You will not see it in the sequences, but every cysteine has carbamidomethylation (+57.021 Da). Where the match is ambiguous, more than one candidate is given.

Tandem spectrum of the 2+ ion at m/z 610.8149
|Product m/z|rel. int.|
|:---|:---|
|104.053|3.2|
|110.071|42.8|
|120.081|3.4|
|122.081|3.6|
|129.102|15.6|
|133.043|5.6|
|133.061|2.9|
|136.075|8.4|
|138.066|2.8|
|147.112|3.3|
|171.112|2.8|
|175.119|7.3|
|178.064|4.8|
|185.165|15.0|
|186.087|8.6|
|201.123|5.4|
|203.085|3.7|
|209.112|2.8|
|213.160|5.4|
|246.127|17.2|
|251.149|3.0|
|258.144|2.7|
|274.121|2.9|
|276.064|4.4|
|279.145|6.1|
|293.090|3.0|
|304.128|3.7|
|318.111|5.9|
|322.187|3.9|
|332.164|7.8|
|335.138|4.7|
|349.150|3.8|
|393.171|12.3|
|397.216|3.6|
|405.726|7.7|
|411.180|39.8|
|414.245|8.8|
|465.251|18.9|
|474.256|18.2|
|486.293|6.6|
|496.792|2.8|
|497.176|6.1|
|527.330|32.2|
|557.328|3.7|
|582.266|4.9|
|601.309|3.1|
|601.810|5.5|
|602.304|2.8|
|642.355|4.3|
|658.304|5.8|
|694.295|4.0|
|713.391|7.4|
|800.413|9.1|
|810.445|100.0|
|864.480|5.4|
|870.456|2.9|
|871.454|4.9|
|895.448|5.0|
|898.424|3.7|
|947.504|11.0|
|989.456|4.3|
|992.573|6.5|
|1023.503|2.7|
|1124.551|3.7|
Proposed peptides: {"CIHPADIPAAR": "99%"}
PTMs: only the fixed ones | Calculated monoisotopic mass: 1219.6132 Da | Error: +1.7 ppm | Explained intensity: 62% | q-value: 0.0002
Fragment matches: imm. H at 110.071, a1 at 133.043, y1 at 175.119, a2 at 246.127, IH internal at 251.149, b2 at 274.121, b3-H2O at 393.171, y4-NH3 at 397.216, y8 2+ at 405.726, b3 at 411.180, y4 at 414.245, y9-H2O 2+ at 465.251, y9 2+ at 474.256, y5 at 527.330, precursor-H2O 2+ at 601.810, precursor-NH3 2+ at 602.304, y6 at 642.355, b6 at 694.295, y7 at 713.391, y8 at 810.445, y9 at 947.504

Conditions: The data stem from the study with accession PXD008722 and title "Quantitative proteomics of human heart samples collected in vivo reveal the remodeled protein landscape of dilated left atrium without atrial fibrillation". Source organism: Homo sapiens. Sample conditions: material: right atrium biopsy; clinical group: mitral valve regurgitation; fraction: 6. Peptides were generated by digestion with trypsin. Acquisition details: instrument Q Exactive, fragmentation HCD.